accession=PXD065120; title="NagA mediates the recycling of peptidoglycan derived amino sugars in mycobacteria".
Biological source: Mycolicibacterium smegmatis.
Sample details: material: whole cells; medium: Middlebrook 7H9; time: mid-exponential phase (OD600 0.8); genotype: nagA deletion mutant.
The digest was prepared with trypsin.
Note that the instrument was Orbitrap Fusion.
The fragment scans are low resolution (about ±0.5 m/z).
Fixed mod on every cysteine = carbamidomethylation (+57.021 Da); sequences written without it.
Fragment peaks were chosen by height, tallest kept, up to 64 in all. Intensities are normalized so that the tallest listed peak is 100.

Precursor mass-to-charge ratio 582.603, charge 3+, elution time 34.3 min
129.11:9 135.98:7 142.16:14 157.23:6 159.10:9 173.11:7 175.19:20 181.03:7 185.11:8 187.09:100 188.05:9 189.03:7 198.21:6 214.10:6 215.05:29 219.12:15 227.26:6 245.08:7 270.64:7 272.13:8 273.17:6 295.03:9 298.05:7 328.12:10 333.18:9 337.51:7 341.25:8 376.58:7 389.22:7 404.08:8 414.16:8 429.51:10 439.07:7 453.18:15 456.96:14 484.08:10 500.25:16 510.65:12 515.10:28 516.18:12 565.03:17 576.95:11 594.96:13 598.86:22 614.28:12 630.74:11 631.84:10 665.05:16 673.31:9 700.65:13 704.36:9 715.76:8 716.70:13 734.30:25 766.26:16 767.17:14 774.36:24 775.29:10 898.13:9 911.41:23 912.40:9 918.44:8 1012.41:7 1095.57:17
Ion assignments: 175.19 (y1 +R), 515.10 (y4 +PNE), 614.28 (y5 +V), 774.36 (y6 +C), 911.41 (y7 +H), 1012.41 (y8 +T), 630.74 (y10²⁺ +TM[+15.9949]), 715.76 (y12²⁺ +GL), 766.26 (y13²⁺ +T), 215.05 (b2 +DV), 734.30 (b7), 665.05 (b12²⁺), 298.05 (b3-H2O), 187.09 (a2), 516.18 (y4 13C), 775.29 (y6 13C), 912.40 (y7 13C)
Best match: DVTGLTM[+15.9949]THCVPNER (secure, 99%)
Mods: oxidation on M7
Formula: C70H116N22O26S2
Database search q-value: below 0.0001
Observed mass: 1744.787 Da